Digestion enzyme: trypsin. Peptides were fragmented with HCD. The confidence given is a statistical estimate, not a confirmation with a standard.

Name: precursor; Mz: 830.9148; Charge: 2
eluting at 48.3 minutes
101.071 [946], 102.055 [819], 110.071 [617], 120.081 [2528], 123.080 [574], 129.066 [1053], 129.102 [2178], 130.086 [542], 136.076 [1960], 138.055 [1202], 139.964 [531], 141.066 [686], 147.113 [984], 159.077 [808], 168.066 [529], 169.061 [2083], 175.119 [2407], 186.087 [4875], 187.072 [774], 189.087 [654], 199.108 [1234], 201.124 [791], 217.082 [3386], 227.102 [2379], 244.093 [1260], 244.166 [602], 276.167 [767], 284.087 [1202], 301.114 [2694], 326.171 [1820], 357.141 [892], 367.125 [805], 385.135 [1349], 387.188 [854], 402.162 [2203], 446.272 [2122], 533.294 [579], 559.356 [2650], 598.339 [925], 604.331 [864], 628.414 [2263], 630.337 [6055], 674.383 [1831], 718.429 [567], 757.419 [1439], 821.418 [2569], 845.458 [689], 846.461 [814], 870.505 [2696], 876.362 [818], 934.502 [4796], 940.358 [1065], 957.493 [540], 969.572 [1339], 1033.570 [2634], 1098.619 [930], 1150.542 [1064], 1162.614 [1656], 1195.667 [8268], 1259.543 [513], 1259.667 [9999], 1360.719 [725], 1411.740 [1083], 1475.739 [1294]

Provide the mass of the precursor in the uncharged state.
Neutral mass = 2 × (m/z − 1.00728) = 1659.815 Da.

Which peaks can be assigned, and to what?
175.119 (y(1)), 276.167 (y(2)), 446.272 (y(4)), 559.356 (y(5)), 674.383 (y(6)), 821.418 (y(7)), 934.502 (y(8)), 1033.570 (y(9)), 1162.614 (y(10)), 1259.667 (y(11)), 630.337 (y(11)²⁺), 1360.719 (y(12)), 1475.739 (y(13)), 186.087 (b(2)), 301.114 (b(3)), 402.162 (b(4)), 757.419 (y(7)-CH4SO), 870.505 (y(8)-CH4SO), 969.572 (y(9)-CH4SO), 1098.619 (y(10)-CH4SO), 1195.667 (y(11)-CH4SO), 598.339 (y(11)-CH4SO²⁺), 1411.740 (y(13)-CH4SO), 169.061 (b(2)-NH3), 284.087 (b(3)-NH3), 385.135 (b(4)-NH3), 189.087 (DT-CO internal), 199.108 (TP internal), 217.082 (DT internal), 227.102 (PE internal), 244.093 (QD internal), 326.171 (PEV internal), 101.071 (imm. Q), 102.055 (imm. E)

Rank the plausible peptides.
GQDTPEVLM(ox)DIGLTR
Probability correct: 99%

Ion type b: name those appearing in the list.
b2, b3 and b4.

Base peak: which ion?
m/z 1259.667, ion y(11), the last 11 residues (PEVLMDIGLTR), charge 1+.

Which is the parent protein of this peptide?
Tyrosine-protein kinase receptor UFO (Axl, Q00993), residues 367 to 381.

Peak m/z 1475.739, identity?
The peak at m/z 1475.739 belongs to y(13), i.e. the last 13 residues (DTPEVLMDIGLTR), charge 1+.